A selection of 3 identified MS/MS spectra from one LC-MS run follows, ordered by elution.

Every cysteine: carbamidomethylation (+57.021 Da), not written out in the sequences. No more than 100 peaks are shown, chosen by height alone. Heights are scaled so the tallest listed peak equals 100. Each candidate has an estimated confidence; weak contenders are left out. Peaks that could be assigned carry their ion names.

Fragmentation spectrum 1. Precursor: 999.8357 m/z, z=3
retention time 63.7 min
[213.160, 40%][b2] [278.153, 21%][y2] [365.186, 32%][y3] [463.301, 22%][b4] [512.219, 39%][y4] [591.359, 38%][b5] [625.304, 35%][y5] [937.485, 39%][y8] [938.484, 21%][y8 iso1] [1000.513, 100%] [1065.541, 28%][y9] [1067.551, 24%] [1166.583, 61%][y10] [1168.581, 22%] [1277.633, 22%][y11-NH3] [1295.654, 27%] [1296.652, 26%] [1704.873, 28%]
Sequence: VLLHQPHGGFGGTSSDIQTQAQLIM(ox)SMK
Confidence: 90%
Elemental formula: C129H209N37O41S2 | Cleavages seen: 10 of 27 | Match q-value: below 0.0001 | Measured neutral mass: 2996.485 Da

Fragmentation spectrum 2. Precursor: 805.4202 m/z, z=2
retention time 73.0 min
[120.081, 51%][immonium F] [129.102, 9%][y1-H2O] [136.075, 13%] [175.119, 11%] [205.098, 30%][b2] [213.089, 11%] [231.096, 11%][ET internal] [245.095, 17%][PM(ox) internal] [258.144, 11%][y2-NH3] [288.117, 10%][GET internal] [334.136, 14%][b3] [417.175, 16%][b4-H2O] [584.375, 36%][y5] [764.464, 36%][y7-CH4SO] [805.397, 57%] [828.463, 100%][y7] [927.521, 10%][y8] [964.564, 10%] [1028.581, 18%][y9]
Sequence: FGETFTVPM(ox)PVIQK
Confidence: 90%
Elemental formula: C75H116N16O21S | Cleavages seen: 6 of 13 | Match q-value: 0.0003 | Measured neutral mass: 1608.826 Da

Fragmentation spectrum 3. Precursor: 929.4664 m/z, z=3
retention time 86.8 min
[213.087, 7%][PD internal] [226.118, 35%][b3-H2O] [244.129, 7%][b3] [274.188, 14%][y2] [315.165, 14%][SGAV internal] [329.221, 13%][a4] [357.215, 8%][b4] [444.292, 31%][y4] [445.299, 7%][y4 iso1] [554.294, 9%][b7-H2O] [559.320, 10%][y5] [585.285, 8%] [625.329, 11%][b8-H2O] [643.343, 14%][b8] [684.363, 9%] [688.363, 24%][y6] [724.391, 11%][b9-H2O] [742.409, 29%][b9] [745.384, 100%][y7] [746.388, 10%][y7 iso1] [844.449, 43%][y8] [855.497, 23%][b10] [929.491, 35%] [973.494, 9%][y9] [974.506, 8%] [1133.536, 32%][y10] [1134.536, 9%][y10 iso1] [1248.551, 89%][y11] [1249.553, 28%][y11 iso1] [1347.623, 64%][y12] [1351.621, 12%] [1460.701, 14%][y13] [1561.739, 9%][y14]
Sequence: ATAIASGAVIGPDTTLVDCEVGEDAVVR
Confidence: 99%
Elemental formula: C117H196N32O44S | Cleavages seen: 17 of 27 | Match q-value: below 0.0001 | Measured neutral mass: 2785.377 Da

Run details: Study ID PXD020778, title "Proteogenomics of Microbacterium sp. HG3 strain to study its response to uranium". Sampled organism(s): Microbacterium sp. Sample details: strain: HG3. Proteins were digested with trypsin. Measurements were performed with Q Exactive HF as the instrument.